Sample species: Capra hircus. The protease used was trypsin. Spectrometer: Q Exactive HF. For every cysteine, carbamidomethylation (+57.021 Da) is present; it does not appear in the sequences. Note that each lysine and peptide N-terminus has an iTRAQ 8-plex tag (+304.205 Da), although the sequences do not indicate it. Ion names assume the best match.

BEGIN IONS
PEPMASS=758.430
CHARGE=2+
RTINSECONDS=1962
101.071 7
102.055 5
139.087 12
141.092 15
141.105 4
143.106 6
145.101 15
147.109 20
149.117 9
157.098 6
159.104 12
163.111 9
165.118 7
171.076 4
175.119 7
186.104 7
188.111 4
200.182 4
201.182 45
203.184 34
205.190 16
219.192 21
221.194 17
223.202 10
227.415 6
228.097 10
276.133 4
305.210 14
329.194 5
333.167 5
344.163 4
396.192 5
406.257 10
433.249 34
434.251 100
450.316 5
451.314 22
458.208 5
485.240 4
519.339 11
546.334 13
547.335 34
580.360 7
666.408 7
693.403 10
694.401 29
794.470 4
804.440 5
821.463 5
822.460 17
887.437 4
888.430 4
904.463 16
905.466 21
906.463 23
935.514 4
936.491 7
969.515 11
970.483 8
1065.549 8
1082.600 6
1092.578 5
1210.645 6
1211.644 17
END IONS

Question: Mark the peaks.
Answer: Imm-Q 101.071, Imm-E 102.055, cleaved tag 305.210, a(1) 406.257, b(1) 434.251, y(1) 451.314, a(2) 519.339, b(2) 547.335, y(2) 580.360, a(3) 666.408, b(3) 694.401, b(4)-H2O 804.440, b(4) 822.460, b(5) 936.491, y(5) 969.515, b(6) 1065.549, y(6) 1082.600

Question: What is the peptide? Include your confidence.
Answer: EIFQNEK
Match probability: 0.99

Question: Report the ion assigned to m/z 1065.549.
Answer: Peak m/z 1065.549 -> b(6): the first 6 residues (EIFQNE), charge 1+.

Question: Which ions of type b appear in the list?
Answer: b1, b2, b3, b4, b5 and b6.

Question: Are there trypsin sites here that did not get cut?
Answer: Missed sites: 0.

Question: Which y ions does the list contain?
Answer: y1, y2, y5 and y6.